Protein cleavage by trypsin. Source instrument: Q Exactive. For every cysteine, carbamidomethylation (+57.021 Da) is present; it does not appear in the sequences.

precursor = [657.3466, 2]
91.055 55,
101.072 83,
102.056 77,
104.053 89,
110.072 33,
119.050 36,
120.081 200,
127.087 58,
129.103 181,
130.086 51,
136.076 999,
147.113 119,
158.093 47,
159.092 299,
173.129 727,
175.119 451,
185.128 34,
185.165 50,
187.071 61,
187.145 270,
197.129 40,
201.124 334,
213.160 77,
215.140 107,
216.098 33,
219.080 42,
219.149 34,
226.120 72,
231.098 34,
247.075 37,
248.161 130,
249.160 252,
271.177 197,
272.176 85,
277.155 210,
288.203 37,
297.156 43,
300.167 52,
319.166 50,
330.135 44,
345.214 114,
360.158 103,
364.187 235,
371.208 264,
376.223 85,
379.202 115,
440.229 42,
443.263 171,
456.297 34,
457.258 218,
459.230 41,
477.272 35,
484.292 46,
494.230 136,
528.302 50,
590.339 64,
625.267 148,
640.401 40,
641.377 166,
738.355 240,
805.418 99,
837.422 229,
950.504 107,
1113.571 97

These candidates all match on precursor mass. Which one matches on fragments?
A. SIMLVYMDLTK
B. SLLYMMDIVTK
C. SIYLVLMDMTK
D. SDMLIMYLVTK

(C)

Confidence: strong
Also possible: SIYLVIMDMTK - very weak
Peaks accounted for for the first candidate:
147.11 y1
248.16 y2
379.20 y3
494.23 y4
625.27 y5
738.36 y6
837.42 y7
950.50 y8
1113.57 y9
201.12 b2
364.19 b3
477.27 b4
129.10 y1-H2O
130.09 y1-NH3
173.13 a2
185.17 LV-CO internal
213.16 LV internal
219.08 MD-CO internal
247.08 MD internal
249.16 IY-CO internal
277.16 IY internal
360.16 LMD internal
376.22 YLV internal
459.23 VLMD internal
104.05 immonium M
136.08 immonium Y